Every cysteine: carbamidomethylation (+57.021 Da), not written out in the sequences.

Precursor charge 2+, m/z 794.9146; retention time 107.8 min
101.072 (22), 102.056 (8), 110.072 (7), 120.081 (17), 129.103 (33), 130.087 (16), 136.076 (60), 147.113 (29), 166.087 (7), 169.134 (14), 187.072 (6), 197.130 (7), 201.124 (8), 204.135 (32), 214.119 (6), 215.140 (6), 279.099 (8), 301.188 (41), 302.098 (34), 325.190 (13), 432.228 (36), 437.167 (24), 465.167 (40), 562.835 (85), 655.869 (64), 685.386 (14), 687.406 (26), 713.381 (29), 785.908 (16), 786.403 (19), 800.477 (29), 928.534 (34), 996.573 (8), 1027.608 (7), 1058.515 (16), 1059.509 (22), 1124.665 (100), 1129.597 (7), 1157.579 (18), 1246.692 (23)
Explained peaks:
* 147.113 = y1 +K
* 204.135 = y2 +G
* 432.228 = y4 +PM
* 687.406 = y6 +RV
* 800.477 = y7 +I
* 928.534 = y8 +Q
* 1027.608 = y9 +V
* 1124.665 = y10 +P
* 562.835 = y10++
* 655.869 = y12++ +GE
* 713.381 = y13++ +N(deam)
* 279.099 = b2 +YN(deam)
* 465.167 = b4 +GE
* 1058.515 = b9
* 1157.579 = b10 +V
* 129.103 = y1-H2O
* 130.087 = y1-NH3
* 437.167 = a4
* 1129.597 = a10
* 785.908 = precursor-H2O++
* 786.403 = precursor-NH3++
* 169.134 = int(PV-CO)
* 187.072 = int(GE)
* 197.130 = int(PV)
* 302.098 = int(N(deam)GE)
* 325.190 = int(PVQ)
* 101.072 = Q immonium
* 102.056 = E immonium
* 136.076 = Y immonium
What it could be:
1. YN(deam)GEPVQIRVPMGK (0.99)
Modifications: deamidation on N2; Elemental formula: C70H113N19O21S; Calculated monoisotopic mass: 1587.8079 Da; Mass error: +4.2 ppm; Explained intensity: 84%; Taxon: Homo sapiens; Measured neutral mass: 1587.815 Da; Order not shown by the fragments: G3-E4, P11-M12

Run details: Organism of origin: Homo sapiens. Protease used: trypsin. Fragmentation was carried out by HCD.